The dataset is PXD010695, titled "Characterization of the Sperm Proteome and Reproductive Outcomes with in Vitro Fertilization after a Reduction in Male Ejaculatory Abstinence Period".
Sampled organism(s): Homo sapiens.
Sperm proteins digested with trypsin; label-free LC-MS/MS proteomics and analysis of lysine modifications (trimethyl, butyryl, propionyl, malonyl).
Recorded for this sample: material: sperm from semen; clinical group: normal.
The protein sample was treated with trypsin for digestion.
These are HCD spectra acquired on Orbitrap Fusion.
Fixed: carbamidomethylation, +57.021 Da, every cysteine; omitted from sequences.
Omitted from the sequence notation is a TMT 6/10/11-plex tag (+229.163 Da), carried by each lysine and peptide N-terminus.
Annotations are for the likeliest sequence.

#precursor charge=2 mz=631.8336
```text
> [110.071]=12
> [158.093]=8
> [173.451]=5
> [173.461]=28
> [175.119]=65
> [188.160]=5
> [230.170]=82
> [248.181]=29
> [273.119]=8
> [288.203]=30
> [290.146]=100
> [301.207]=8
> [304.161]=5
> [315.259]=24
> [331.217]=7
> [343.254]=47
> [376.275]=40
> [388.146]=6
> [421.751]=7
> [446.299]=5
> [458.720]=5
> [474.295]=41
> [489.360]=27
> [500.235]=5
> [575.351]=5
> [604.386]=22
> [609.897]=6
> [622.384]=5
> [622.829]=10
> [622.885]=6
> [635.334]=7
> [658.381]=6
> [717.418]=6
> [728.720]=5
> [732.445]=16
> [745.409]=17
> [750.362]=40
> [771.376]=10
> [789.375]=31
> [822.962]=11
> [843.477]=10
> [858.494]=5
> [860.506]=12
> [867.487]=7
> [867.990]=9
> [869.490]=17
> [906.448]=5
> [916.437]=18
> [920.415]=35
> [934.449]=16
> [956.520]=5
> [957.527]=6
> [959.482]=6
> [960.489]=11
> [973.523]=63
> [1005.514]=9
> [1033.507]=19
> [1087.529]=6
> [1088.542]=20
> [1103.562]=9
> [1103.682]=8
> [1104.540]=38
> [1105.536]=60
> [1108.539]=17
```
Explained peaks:
158.093 y1-NH3
175.119 y1
230.170 tag ion
273.119 y2-NH3
290.146 y2
315.259 a1
343.254 b1
388.146 y3-NH3
446.299 a2
474.295 b2
500.235 internal PSSLD
622.829 parent-H2O²⁺
658.381 b4
717.418 a5
745.409 b5
789.375 y7
858.494 b6
920.415 y8
973.523 b7
1088.542 b8
Peptide: IMPSSLDDR, 0.99
Mods: only the fixed ones | Molecular formula: C50[13C]4H92N13[15N]O18S | Precursor mass error: -1.0 ppm | Matched intensity: 48% | Taxon: Homo sapiens